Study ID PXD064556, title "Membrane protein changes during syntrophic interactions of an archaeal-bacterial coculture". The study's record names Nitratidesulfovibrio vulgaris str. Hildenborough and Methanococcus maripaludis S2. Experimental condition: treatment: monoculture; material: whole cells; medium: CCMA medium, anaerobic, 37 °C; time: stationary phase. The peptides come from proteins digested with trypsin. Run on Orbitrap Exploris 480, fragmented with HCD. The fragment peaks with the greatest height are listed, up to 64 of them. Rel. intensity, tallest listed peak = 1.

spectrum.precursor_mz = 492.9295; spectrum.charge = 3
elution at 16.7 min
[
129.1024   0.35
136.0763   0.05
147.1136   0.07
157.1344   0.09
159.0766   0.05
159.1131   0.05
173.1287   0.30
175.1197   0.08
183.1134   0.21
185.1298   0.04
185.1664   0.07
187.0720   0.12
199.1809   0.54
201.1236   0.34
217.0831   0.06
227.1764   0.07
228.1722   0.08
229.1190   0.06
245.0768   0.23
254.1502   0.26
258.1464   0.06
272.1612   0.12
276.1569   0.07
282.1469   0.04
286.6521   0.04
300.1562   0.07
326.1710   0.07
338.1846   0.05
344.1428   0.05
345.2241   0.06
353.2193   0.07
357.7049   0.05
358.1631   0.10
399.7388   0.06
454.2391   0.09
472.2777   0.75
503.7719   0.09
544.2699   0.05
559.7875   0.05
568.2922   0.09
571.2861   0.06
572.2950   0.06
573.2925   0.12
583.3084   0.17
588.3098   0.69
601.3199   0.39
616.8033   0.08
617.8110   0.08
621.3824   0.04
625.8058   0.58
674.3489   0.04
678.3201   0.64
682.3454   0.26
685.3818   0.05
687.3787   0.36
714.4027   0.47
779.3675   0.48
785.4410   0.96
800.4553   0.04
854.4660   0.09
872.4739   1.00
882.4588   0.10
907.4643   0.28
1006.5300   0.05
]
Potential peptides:
1) IIDEVKTPQDRY (confidence 0.50)
2) LIDEVKTPQDRY (confidence 0.50)
The I/L forms fit the peaks equally well.
Measured neutral mass: 1475.767 Da
Peak assignments, assuming the first: y2 +RY (338.18), y5 +PQD (678.32), y6 +T (779.37), y7 +K (907.46), y7++ (454.24), y8 +V (1006.53), y8++ (503.77), y9++ +E (568.29), y10++ +D (625.81), y11++ +I (682.35), b2 +II (227.18), y9-NH3++ (559.79), y10-H2O++ (616.80), a2 (199.18), internal IDE (358.16), imm Y (136.08)
Apparently also in the isolation window: LSAIEPVEK/2 at m/z 493.28, with y1 (147.11), b2 (201.12), b3 (272.16), y2 (276.16), y4 (472.28), y5 (601.32), y6 (714.40), y7 (785.44), y8 (872.47)